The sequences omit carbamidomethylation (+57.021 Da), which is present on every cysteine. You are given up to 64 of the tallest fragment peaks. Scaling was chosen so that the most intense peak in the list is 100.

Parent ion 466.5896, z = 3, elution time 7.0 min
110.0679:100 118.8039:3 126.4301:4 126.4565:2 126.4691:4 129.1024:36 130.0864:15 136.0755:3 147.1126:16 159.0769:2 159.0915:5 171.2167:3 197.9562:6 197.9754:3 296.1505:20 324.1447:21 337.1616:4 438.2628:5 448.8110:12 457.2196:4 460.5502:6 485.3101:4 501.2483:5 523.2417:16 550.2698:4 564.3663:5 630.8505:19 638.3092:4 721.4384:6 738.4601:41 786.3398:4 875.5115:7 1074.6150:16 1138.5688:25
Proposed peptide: HWAQHPRPQLK (secure)
PTMs: none
Molecular formula: C64H96N22O14
Monoisotopic mass: 1396.7476 Da
Mass error: -0.5 ppm
Matched intensity: 59%
Protein match: Glycoside hydrolase family 2 protein (SMACR_00262, A0A8S9A1G0)
Measured neutral mass: 1396.747 Da
Ion assignments:
| m/z | ion |
|---|---|
| 147.1126 | y1 +K |
| 485.3101 | y4 +PQL |
| 738.4601 | y6 +PR |
| 875.5115 | y7 +H |
| 438.2628 | y7^2 |
| 1074.6150 | y9 +AQ |
| 630.8505 | y10^2 +W |
| 324.1447 | b2 +HW |
| 523.2417 | b4 +AQ |
| 1138.5688 | b9 |
| 129.1024 | y1-H2O |
| 130.0864 | y1-NH3 |
| 721.4384 | y6-NH3 |
| 296.1505 | a2 |
| 337.1616 | AQH internal |
| 159.0915 | imm. W |

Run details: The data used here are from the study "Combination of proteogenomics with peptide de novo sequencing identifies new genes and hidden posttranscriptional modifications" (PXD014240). organism=Sordaria macrospora. Recorded for this sample: strain: R19027 (wild type); genotype: wild type; genome: PRJNA391581; material: mycelium; time: 7 days; medium: BMM liquid medium; method: trypsin digestion, pH 8. Digestion: trypsin.